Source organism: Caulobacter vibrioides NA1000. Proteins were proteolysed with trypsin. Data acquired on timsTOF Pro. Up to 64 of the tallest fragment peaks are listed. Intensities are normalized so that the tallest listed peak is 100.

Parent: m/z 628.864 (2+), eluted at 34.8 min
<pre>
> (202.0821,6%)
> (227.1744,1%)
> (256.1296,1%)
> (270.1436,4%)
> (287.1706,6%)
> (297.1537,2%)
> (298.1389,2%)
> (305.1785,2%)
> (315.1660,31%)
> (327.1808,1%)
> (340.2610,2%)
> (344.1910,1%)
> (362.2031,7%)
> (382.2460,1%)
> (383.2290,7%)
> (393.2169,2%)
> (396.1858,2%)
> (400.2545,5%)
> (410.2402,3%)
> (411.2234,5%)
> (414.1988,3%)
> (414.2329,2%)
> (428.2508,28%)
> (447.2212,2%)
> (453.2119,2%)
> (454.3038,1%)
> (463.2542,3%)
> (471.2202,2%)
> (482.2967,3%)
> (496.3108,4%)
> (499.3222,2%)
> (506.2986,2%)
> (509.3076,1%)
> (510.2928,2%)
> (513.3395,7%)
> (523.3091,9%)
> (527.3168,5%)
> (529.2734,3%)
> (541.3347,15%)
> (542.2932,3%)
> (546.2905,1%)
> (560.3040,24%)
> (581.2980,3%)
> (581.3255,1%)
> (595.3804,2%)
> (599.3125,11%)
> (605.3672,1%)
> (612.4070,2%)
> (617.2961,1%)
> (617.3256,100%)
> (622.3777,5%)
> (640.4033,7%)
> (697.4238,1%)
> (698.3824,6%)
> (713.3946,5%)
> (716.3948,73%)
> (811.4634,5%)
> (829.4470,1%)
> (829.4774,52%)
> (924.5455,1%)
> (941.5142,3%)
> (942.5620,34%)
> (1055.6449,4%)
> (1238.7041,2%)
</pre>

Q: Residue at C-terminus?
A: It is lysine (K).

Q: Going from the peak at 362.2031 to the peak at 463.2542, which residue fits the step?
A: For a gap of 101.0511, the match is threonine (T), with residue mass 101.0477.

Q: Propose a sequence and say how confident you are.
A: SNILLVGPTGTGK
Probability: 99%
Not ruled out: none found

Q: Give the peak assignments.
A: b2 = 202.0821 | IL internal = 227.1744 | GPT internal = 256.1296 | a3 = 287.1706 | b3-H2O = 297.1537 | b3-NH3 = 298.1389 | y3 = 305.1785 | b3 = 315.1660 | ILL internal = 340.2610 | y4-H2O = 344.1910 | y4 = 362.2031 | a4 = 400.2545 | b4-H2O = 410.2402 | b4-NH3 = 411.2234 | PTGTG internal = 414.1988 | b4 = 428.2508 | NILL internal = 454.3038 | y5 = 463.2542 | a5 = 513.3395 | b5 = 541.3347 | y6-H2O = 542.2932 | y6 = 560.3040 | y7-H2O = 599.3125 | a6 = 612.4070 | y7 = 617.3256 | b6 = 640.4033 | b7 = 697.4238 | y8-H2O = 698.3824 | y8 = 716.3948 | y9-H2O = 811.4634 | y9 = 829.4774 | y10-H2O = 924.5455 | y10 = 942.5620 | y11 = 1055.6449

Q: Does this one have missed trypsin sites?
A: None.

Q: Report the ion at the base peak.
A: The ion y7 accounts for m/z 617.3256: the last 7 residues (GPTGTGK), charge 1+.

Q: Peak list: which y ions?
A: y3, y4, y5, y6, y7, y8, y9, y10 and y11.